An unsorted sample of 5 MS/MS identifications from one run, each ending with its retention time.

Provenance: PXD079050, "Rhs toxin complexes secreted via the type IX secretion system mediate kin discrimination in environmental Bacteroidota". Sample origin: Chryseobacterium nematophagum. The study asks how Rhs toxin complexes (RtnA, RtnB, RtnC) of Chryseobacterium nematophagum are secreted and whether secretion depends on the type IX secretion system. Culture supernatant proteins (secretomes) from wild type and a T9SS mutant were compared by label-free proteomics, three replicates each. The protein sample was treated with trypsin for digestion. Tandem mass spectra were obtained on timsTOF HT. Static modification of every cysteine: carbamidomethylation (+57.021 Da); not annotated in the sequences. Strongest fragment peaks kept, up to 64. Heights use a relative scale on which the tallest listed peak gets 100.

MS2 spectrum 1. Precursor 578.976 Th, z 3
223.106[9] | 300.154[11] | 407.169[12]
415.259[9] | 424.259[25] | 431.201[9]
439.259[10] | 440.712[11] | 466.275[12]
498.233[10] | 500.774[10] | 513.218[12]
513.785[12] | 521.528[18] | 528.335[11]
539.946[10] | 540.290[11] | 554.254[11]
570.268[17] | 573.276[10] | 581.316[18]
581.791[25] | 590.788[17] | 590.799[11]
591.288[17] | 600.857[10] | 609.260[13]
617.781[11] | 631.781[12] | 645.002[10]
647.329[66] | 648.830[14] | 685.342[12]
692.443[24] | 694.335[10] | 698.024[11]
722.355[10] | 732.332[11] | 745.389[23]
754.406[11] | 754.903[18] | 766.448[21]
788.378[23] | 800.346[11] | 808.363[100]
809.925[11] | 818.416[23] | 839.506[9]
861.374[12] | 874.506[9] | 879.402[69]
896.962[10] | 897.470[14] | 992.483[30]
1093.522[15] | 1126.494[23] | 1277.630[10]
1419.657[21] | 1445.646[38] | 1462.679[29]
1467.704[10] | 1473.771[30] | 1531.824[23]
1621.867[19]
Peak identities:
y7 808.363
y8 879.402
y9 992.483
y10 1093.522
y11^2 590.788
y12^2 647.329
y14^2 754.406
y15^2 818.416
y8-H2O^2 431.201
y11-H2O^2 581.791
y14-H2O^2 745.389
y15-NH3^2 809.925
b4-H2O 424.259
internal TILS 415.259
y11^2 13C 591.288
y14^2 13C 754.903
Sequence: VQTILSTLASDDMKGR
Chance of being right: 99%
Other candidates: none
Eluted at 41.6 min

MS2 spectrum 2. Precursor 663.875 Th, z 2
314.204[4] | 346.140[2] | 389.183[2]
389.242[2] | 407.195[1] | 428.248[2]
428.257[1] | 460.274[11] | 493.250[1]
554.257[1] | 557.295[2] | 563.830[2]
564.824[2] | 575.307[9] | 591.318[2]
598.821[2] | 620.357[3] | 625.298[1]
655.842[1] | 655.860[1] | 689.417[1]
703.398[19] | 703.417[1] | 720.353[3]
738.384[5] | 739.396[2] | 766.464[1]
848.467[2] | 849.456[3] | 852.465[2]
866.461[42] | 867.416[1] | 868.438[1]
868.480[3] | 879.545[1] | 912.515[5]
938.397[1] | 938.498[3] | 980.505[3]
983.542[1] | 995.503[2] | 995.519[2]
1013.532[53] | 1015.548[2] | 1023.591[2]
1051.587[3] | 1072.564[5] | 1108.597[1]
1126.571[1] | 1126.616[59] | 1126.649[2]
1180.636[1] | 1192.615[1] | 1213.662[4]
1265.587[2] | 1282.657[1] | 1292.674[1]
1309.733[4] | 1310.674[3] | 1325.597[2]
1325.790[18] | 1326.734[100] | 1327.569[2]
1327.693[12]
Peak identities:
y3 389.242
y4 460.274
y5 575.307
y6 703.398
y7 866.461
y8 1013.532
y9 1126.616
y10^2 620.357
b3 314.204
b8 938.498
b9 1051.587
b10 1180.636
y5-H2O 557.295
y7-H2O 848.467
y8-H2O 995.519
y9-H2O 1108.597
b7-H2O 849.456
a9 1023.591
prec 1326.734
internal YKD 407.195
internal KDAI 428.248
Sequence: SIIFYKDAIEK
Chance of being right: 99%
Other candidates: none
Eluted at 34.0 min

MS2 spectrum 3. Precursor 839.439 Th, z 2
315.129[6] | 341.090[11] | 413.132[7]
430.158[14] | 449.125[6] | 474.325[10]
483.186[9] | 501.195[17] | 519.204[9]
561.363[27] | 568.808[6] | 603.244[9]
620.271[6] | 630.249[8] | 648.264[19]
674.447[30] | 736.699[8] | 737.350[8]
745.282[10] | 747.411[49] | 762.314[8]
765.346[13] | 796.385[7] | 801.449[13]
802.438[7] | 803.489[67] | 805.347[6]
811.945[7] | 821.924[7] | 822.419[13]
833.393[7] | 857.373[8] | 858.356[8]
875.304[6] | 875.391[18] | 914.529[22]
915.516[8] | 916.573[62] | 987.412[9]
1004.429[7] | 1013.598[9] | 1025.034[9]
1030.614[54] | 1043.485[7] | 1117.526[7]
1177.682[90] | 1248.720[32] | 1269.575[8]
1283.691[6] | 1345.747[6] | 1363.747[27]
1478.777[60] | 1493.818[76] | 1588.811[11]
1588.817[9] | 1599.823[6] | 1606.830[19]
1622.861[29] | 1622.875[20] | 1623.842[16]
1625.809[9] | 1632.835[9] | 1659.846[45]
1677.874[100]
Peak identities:
y4 474.325
y5 561.363
y6 674.447
y7 803.489
y8 916.573
y9 1030.614
y10 1177.682
y11 1248.720
y12 1363.747
y13 1478.777
y14 1606.830
b3 315.129
b4 430.158
b5 501.195
b6 648.264
b7 762.314
b8 875.391
b9 1004.429
b10 1117.526
y9-NH3 1013.598
y12-H2O 1345.747
y14-H2O 1588.817
b4-NH3 413.132
b5-H2O 483.186
b6-H2O 630.249
b7-NH3 745.282
b8-H2O 857.373
b8-NH3 858.356
b9-NH3 987.412
a6 620.271
prec 1677.874
Sequence: AQDDAFNLELSTLIK
Chance of being right: 99%
Other candidates: none
Eluted at 57.2 min

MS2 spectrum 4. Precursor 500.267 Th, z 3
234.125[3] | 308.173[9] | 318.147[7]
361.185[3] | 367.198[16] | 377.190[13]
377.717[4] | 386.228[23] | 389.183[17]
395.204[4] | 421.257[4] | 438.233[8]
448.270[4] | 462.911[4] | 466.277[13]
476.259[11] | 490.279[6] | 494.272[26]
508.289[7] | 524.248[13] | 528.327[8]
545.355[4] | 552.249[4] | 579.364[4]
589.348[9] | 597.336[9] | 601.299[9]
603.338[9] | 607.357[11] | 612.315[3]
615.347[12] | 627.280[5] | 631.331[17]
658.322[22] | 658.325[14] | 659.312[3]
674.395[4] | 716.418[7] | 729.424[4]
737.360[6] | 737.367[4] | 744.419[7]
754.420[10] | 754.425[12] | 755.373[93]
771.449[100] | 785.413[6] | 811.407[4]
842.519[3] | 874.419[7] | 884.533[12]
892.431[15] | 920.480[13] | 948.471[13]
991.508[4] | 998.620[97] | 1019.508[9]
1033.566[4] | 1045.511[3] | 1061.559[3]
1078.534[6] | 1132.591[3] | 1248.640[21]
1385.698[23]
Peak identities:
y3 367.198
y4 438.233
y5 601.299
y6 658.322
y7 755.373
y8 892.431
y9 991.508
y10 1078.534
y12 1248.640
y13 1385.698
b3 308.173
b4 421.257
b5 508.289
b6 607.357
b7 744.419
b10 1061.559
b11 1132.591
b5-H2O 490.279
b6-H2O 589.348
a6 579.364
a7 716.418
a10 1033.566
internal PGY 318.147
internal PGYA 389.183
internal HGLS 395.204
internal PGYAY 552.249
Sequence: IHGLSVHPGYAYGK
Chance of being right: 99%
Other candidates: none
Eluted at 26.9 min

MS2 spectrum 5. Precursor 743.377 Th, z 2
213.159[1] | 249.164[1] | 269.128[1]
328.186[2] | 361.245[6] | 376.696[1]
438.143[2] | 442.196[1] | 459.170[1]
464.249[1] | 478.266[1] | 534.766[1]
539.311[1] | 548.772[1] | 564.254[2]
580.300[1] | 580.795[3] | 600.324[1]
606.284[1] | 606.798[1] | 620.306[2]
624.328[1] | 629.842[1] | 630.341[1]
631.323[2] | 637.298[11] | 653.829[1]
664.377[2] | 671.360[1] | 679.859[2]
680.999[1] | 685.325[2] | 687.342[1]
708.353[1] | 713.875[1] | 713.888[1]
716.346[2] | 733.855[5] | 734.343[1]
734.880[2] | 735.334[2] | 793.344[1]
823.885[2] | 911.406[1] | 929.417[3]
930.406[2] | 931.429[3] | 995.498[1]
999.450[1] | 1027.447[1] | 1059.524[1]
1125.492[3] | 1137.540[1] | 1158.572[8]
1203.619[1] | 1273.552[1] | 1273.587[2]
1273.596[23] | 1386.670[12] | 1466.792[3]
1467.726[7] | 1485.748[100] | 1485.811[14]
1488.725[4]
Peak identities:
y3 361.245
y7 929.417
y9 1158.572
y10 1273.596
y10^2 637.298
y11 1386.670
b2 213.159
b3 328.186
b6 671.360
b9 1125.492
y7-H2O 911.406
y11-NH3^2 685.325
b5-H2O 539.311
prec 1485.748
internal NCY 438.143
Sequence: VIDTKNCYMITK
Chance of being right: 99%
Other candidates: none
Eluted at 27.4 min